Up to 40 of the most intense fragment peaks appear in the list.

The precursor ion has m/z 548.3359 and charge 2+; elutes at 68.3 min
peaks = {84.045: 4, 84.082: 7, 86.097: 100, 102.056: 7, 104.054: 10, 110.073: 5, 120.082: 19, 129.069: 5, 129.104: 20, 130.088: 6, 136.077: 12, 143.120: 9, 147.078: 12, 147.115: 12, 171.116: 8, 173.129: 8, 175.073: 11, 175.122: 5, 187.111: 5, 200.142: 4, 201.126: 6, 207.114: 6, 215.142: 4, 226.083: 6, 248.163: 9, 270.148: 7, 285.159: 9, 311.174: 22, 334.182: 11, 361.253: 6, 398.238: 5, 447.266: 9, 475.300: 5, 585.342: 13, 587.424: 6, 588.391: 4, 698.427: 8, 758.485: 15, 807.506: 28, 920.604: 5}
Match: GINLLGGPLGGK
How sure: 0.85
Next best: anything else, probability 0.15
Modifications: none
Elemental formula: C49H86N14O14
Intensity explained: 44%
Cleavages seen: 5 of 11
Measured neutral mass: 1094.657 Da
Peptide ends: one end was not made by the enzyme
Residues whose order the peaks leave open: G1-I2, G6-G11
Assigned peaks:
| m/z | ion |
|---|---|
| 84.08 | immonium K-NH3 |
| 86.10 | immonium L/I |
| 129.10 | y1-H2O |
| 130.09 | y1-NH3 |
| 143.12 | a2 |
| 147.12 | y1 |
| 171.12 | b2 |
| 187.11 | y2-NH3 |
| 285.16 | b3 |
| 585.34 | y7 |
| 698.43 | y8 |

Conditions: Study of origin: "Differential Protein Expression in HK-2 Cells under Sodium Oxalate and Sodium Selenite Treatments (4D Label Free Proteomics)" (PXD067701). Organism of origin: Homo sapiens. The sample: strain: HK-2; material: cells. The peptides result from digestion with trypsin. Peptides were fragmented with HCD and the spectra were recorded on Q Exactive.